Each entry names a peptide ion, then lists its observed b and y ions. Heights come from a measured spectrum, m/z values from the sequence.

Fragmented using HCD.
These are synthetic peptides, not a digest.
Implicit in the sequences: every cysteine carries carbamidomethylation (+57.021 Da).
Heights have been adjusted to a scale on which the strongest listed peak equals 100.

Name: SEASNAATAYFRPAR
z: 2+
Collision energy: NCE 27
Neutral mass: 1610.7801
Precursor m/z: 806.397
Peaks
175.119 23 y1
217.082 15 b2
288.119 6 b3
343.209 29 y3
375.151 3 b4
489.194 4 b5
491.267 4 y8^2+
526.785 5 y9^2+
560.231 10 b6
562.304 9 y10^2+
619.325 6 y11^2+
631.268 4 b7
662.841 9 y12^2+
698.360 100 y13^2+
809.442 3 y6
981.526 8 y8
1052.564 7 y9
1269.586 21 b12
1366.639 4 b13
1437.676 13 b14
END

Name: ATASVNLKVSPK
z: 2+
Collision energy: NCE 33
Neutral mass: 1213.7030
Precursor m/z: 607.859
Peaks
147.113 37 y1
173.092 43 b2
244.129 4 b3
244.166 48 y2
331.161 14 b4
331.198 41 y3
393.248 19 y7^2+
430.266 20 y4
442.782 10 y8^2+
486.298 36 y9^2+
521.816 51 y10^2+
544.273 3 b6
558.361 33 y5
572.340 31 y11^2+
785.488 100 y7
884.556 43 y8
971.588 72 y9
1042.625 57 y10
1068.605 3 b11
END

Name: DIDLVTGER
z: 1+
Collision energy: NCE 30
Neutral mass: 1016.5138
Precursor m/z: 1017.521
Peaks
175.119 39 y1
229.118 7 b2
344.145 41 b3
361.183 8 y3
457.229 29 b4
462.231 10 y4
556.298 11 b5
561.299 5 y5
657.345 8 b6
674.383 100 y6
902.494 51 y8
END

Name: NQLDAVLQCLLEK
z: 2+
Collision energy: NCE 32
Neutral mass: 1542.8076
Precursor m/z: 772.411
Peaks
147.113 7 y1
243.109 100 b2
276.155 9 y2
356.193 26 b3
389.239 11 y3
471.220 9 b4
502.324 8 y4
542.257 7 b5
641.325 4 b6
662.354 17 y5
754.409 1 b7
790.413 14 y6
903.497 33 y7
1002.565 13 y8
1042.499 1 b9
1073.602 13 y9
1188.629 25 y10
1301.713 19 y11
END

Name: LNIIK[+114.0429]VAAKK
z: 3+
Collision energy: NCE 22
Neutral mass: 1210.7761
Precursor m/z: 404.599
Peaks
147.113 4 y1
209.145 2 y4^2+
228.134 35 b2
258.679 1 y5^2+
275.208 2 y2
341.218 9 b3
346.245 7 y3
348.724 2 b5^2+
379.748 20 y6^2+
417.282 14 y4
436.290 45 y7^2+
454.302 3 b4
492.832 98 y8^2+
516.350 11 y5
549.853 100 y9^2+
696.440 2 b5
758.488 6 y6
871.572 4 y7
END

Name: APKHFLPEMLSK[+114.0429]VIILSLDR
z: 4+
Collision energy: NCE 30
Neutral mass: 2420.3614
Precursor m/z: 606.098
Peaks
169.097 3 b2
175.119 13 y1
290.146 6 y2
291.163 3 b5^2+
297.192 4 b3
347.705 20 b6^2+
358.719 3 y6^2+
396.232 3 b7^2+
403.230 13 y3
434.251 2 b4
460.753 10 b8^2+
490.262 81 y4
526.273 17 b9^2+
569.320 7 b14^3+
581.319 11 b5
582.815 19 b10^2+
603.346 100 y5
607.015 3 b15^3+
626.331 10 b11^2+
629.380 5 y10^2+
694.404 48 b6
716.430 77 y6
747.400 9 b12^2+
751.442 3 y12^2+
796.935 20 b13^2+
829.514 41 y7
853.477 19 b14^2+
864.490 12 y14^2+
910.019 5 b15^2+
920.499 5 b8
928.583 13 y8
1051.539 5 b9
1164.623 2 b10
END

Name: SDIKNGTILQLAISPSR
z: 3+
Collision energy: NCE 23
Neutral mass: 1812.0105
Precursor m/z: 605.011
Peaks
175.119 1 y1
203.066 2 b2
316.150 5 b3
359.204 25 y3
372.224 8 y7^2+
415.224 6 b8^2+
436.253 7 y8^2+
444.245 2 b4
446.236 60 y4
471.766 17 b9^2+
492.795 6 y9^2+
535.796 62 b10^2+
559.320 96 y5
592.338 46 b11^2+
627.856 31 b12^2+
630.357 100 y6
684.398 4 b13^2+
685.394 1 y13^2+
716.357 9 b7
727.914 5 b14^2+
743.441 60 y7
749.441 2 y14^2+
829.441 42 b8
871.500 22 y8
942.525 21 b9
984.584 2 y9
1070.584 25 b10
1183.668 2 b11
1254.705 5 b12
1255.737 2 y12
END

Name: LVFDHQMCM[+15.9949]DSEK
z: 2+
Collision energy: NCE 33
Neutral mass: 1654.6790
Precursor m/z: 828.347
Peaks
147.113 88 y1
213.160 100 b2
276.155 28 y2
360.228 4 b3
363.187 76 y3
436.210 4 b7^2+
475.255 12 b4
478.214 30 y4
591.223 55 y9^2+
612.314 29 b5
625.250 10 y5
648.736 13 y10^2+
690.773 56 b11^2+
722.271 54 y11^2+
740.373 46 b6
771.805 14 y12^2+
785.280 23 y6
871.413 24 b7
916.321 41 y7
1031.444 15 b8
1044.380 31 y8
1178.479 5 b9
1181.438 18 y9
1293.506 14 b10
1296.465 11 y10
1380.538 27 b11
1443.534 17 y11
1509.581 5 b12
END

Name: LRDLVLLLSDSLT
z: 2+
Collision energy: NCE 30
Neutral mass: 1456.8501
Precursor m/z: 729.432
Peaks
120.066 7 y1
233.150 12 y2
355.732 5 b6^2+
412.274 26 b7^2+
468.816 20 b8^2+
512.332 12 b9^2+
522.241 6 y5
597.372 27 b5
613.361 16 b11^2+
635.325 4 y6
710.456 45 b6
823.540 100 b7
936.624 72 b8
1023.656 19 b9
1138.683 24 b10
1225.715 42 b11
1338.799 4 b12
END

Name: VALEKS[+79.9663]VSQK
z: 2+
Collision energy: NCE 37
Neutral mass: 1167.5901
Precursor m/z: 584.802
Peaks
147.113 69 y1
171.113 100 b2
275.171 19 y2
284.197 21 b3
362.203 39 y3
413.239 11 b4
461.272 32 y4
499.750 16 y8^2+
535.268 21 y9^2+
628.270 10 y5
756.365 11 y6
885.408 12 y7
998.492 14 y8
END

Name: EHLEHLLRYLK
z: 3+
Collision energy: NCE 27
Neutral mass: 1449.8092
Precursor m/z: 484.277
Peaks
147.113 19 y1
267.109 33 b2
380.193 14 b3
403.268 14 y6^2+
471.798 33 y7^2+
536.319 33 y8^2+
592.861 100 y9^2+
596.317 14 b9^2+
646.294 5 b5
652.859 14 b10^2+
661.391 10 y10^2+
692.445 24 y5
805.529 14 y6
END